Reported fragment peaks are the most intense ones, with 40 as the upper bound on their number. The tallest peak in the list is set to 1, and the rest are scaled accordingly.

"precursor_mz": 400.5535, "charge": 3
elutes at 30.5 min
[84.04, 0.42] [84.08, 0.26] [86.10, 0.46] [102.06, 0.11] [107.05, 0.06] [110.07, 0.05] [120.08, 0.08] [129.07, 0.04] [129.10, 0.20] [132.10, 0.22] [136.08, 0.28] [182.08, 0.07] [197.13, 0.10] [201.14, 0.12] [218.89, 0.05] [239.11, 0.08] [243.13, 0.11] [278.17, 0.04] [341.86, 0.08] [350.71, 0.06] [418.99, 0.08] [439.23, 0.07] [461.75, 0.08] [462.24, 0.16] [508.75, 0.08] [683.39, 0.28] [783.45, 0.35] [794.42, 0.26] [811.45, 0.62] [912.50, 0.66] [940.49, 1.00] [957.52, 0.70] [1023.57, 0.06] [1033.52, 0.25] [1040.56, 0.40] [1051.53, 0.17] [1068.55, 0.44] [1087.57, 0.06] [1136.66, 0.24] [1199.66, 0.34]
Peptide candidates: {"ELRRQQEQL": "98%"}
Elemental formula: C49H86N18O17
Theoretical neutral mass: 1198.6418 Da
Matched intensity: 66%
Backbone bonds with an ion: 6 of 8
Species: Homo sapiens
Stretches of unproven order: E1-L2
Explained peaks: b7 = 940.49, y7 = 957.52, a7 = 912.50, b6 = 811.45, imm. L/I = 86.10, b8 = 1068.55, a8 = 1040.56, a6 = 783.45, b5 = 683.39, b6-NH3 = 794.42, y1 = 132.10, b8-NH3 = 1051.53, b7-NH3^2 = 462.24, a1 = 102.06, b2 = 243.13, b7-H2O^2 = 461.75, b4^2 = 278.17

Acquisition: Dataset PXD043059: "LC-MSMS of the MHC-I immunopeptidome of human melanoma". The sample originates from Homo sapiens. Recorded for this sample: extract: MHC class I immunoprecipitated peptides. The peptides were analyzed without enzymatic digestion. The mass spectrometer was orbitrap.